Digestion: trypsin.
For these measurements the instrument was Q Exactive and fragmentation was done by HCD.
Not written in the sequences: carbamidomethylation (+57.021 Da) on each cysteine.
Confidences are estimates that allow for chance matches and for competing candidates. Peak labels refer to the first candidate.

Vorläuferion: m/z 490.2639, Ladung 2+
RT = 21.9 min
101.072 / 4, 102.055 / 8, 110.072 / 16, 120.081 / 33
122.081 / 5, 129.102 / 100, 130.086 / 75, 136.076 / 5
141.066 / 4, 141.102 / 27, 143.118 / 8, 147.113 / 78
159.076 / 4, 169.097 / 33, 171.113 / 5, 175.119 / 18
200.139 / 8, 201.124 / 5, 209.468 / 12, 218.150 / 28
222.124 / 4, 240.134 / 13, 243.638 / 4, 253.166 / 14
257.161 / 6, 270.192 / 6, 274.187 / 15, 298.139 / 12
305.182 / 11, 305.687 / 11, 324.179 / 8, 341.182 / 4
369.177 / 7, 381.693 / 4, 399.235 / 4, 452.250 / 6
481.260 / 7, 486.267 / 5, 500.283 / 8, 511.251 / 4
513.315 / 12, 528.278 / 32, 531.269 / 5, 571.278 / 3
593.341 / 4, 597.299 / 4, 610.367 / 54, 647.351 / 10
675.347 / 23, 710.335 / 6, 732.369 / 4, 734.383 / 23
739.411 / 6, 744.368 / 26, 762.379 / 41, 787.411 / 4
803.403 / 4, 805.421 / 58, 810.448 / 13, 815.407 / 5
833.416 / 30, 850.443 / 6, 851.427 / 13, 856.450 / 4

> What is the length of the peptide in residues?
8 residues in total.

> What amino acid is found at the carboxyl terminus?
Lysine (K)

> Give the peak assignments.
147.113  y1 +K
218.150  y2 +A
305.182  y3 +S
452.250  y4 +F
710.335  y6 +EE
270.192  b2 +LR
399.235  b3 +E
528.278  b4 +E
675.347  b5 +F
762.379  b6 +S
381.693  b6 2+
833.416  b7 +A
129.102  y1-H2O
130.086  y1-NH3
200.139  y2-H2O
201.124  y2-NH3
253.166  b2-NH3
511.251  b4-NH3
744.368  b6-H2O
815.407  b7-H2O
500.283  a4
647.351  a5
734.383  a6
805.421  a7
481.260  prec-H2O 2+
141.066  SA-H2O internal
159.076  SA internal
102.055  imm(E)
120.081  imm(F)

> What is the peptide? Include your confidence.
LREEFSAK (confidence 0.99)

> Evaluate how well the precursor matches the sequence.
The calculated m/z is 490.2640, so the error is -0.2 ppm.

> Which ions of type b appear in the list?
b2, b3, b4, b5, b6 and b7.

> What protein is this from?
Uncharacterized protein (BOX15_Mlig028343g3, A0A267F072), residues 61 to 68; it is shared, with other genes numbering 4.

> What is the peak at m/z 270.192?
Ion b2 is the peak at m/z 270.192: the first 2 residues (LR), charge 1+.